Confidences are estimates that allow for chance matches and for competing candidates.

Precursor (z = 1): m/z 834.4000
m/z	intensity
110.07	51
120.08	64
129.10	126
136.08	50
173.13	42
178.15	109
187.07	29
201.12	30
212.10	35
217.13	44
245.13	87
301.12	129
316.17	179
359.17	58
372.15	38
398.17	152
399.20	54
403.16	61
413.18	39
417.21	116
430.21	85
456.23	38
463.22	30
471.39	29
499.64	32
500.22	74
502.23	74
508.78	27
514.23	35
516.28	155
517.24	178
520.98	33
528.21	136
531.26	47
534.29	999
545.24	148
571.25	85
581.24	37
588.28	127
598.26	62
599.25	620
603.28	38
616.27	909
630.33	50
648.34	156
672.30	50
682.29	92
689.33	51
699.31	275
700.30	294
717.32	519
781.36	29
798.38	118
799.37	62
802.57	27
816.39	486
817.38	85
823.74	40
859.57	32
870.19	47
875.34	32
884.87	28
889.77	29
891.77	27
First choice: GENPFATV (very high)
Mods: none
Theoretical neutral mass: 833.3919 Da
Error: +0.9 ppm
Explained intensity: 78%
Cleavages seen: 6 of 7
Marked peaks: 534.29 = y5, 648.34 = y6, 187.07 = b2, 301.12 = b3, 398.17 = b4, 545.24 = b5, 616.27 = b6, 717.32 = b7, 201.12 = y2-H2O, 516.28 = y5-H2O, 630.33 = y6-H2O, 528.21 = b5-NH3, 598.26 = b6-H2O, 599.25 = b6-NH3, 699.31 = b7-H2O, 700.30 = b7-NH3, 517.24 = a5, 588.28 = a6, 689.33 = a7, 816.39 = precursor-H2O, 817.38 = precursor-NH3, 212.10 = internal-NP, 217.13 = internal-PF-CO, 245.13 = internal-PF, 316.17 = internal-PFA, 359.17 = internal-NPF, 417.21 = internal-PFAT, 430.21 = internal-NPFA, 120.08 = immonium F

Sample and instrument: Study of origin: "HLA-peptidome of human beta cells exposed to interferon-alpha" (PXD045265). Species: Homo sapiens. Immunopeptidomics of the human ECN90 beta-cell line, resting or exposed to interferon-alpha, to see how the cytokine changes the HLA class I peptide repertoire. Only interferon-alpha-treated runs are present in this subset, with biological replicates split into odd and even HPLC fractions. The sample: strain: ECN90 beta-cell line; material: pancreatic beta cells; treatment: interferon-alpha; fraction: even HPLC fractions pool. No digest: the peptides were measured without adding a protease. Instrument: Q Exactive HF.